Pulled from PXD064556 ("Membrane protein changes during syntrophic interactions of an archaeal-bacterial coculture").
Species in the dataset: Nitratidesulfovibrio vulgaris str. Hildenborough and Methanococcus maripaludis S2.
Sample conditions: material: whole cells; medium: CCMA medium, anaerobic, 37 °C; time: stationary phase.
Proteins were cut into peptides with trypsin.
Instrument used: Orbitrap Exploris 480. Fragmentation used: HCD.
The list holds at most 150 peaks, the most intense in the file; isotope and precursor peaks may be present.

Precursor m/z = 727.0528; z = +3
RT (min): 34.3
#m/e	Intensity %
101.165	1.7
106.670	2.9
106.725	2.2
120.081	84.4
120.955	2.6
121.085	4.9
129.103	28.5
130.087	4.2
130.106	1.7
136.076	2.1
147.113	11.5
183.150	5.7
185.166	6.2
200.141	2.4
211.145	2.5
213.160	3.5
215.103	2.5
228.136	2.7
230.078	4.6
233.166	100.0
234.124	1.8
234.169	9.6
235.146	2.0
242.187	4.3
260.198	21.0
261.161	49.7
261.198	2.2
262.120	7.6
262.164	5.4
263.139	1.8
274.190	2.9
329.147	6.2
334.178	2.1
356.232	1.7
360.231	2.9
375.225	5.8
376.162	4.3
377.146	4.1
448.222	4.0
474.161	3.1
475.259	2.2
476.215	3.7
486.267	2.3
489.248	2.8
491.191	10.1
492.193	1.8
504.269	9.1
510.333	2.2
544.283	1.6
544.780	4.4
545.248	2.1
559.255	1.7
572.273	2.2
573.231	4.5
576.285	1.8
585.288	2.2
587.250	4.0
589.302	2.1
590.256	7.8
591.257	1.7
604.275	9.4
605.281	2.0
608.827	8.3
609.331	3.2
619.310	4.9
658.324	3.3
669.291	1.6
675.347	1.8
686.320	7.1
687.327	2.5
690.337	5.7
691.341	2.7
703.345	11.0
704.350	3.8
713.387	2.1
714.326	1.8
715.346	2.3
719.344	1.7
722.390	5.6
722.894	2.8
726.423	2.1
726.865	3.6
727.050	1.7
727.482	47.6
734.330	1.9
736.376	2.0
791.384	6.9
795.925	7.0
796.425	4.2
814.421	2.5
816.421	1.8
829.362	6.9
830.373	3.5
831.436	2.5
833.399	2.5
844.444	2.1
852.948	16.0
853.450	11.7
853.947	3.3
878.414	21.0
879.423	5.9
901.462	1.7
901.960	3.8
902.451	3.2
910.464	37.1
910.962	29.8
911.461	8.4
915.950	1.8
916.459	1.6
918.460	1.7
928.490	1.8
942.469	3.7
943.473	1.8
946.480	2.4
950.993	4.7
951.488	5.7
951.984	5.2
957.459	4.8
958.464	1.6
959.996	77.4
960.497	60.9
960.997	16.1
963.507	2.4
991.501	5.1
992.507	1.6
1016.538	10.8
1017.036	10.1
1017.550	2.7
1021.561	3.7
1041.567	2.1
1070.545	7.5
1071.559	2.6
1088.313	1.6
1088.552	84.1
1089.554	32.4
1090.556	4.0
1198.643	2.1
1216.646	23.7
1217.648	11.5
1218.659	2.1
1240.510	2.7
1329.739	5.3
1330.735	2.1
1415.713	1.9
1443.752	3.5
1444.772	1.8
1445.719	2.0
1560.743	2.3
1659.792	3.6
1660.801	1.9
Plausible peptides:
* FLVDNFNIKPISTADEDLK [0.99]
Modifications: none
Formula: C99H155N23O32
Monoisotopic mass: 2178.1208 Da
Precursor error: +7.2 ppm
Matched intensity: 80%
Backbone bonds with an ion: 17 of 18
From protein: Hydroxylamine reductase (hcp, A0A0H3A6S9)
Location: 544-562
Organism: Nitratidesulfovibrio vulgaris
Ion assignments: a2 (233.166) | F immonium (120.081) | y10 (1088.552) | y17(2+) (959.996) | y17(2+)+i (960.497) | b2 (261.161) | y16(2+) (910.464) | y10+i (1089.554) | y16(2+)+i (910.962) | y1-H2O (129.103) | y11 (1216.646) | y2 (260.198) | y8 (878.414) | y17(2+)+2i (960.997) | y15(2+) (852.948) | y15(2+)+i (853.450) | y11+i (1217.648) | y1 (147.113) | y18(2+) (1016.538) | internal DNFN (491.191) | y18(2+)+i (1017.036) | a2+i (234.169) | y4 (504.269) | y16(2+)+2i (911.461) | y11(2+) (608.827) | internal NF (262.120) | y10-H2O (1070.545) | y14(2+) (795.925) | y7 (791.384) | internal VDN (329.147) | internal LV-CO (185.166) | y8+i (879.423) | y3 (375.225) | y6 (690.337) | internal PI-CO (183.150) | y17-H2O(2+)+i (951.488) | y13(2+) (722.390) | b2+i (262.164) | y12 (1329.739) | y17-H2O(2+)+2i (951.984) | y9 (991.501) | F immonium+i (121.085) | y17-H2O(2+) (950.993) | internal DN (230.078) | y10(2+) (544.780) | internal NFN (376.162) | y2-H2O (242.187) | y1-NH3 (130.087) | y14(2+)+i (796.425) | internal DNF (377.146) | y10+2i (1090.556) | internal VDNF (476.215) | internal LV (213.160) | y15(2+)+2i (853.947) | y11(2+)+i (609.331) | b3 (360.231) | y13(2+)+i (722.894) | internal NFNI (489.248) | y6+i (691.341) | internal NI (228.136) | internal VD (215.103) | internal PI (211.145) | internal NI-CO (200.141) | b8 (963.507) | b8-NH3 (946.480) | internal PISTAD (585.288) | b4 (475.259) | b5-NH3 (572.273) | y12+i (1330.735) | y11+2i (1218.659) | y13-H2O(2+) (713.387) | y11-H2O (1198.643) | b5 (589.302) | b6 (736.376) | internal DNFN+i (492.193) | internal NF-CO (234.124) | internal NIK (356.232) | y16-H2O(2+) (901.462) | precursor(3+) (727.050) | b6-NH3 (719.344) | y1-H2O+i (130.106) | y9+i (992.507)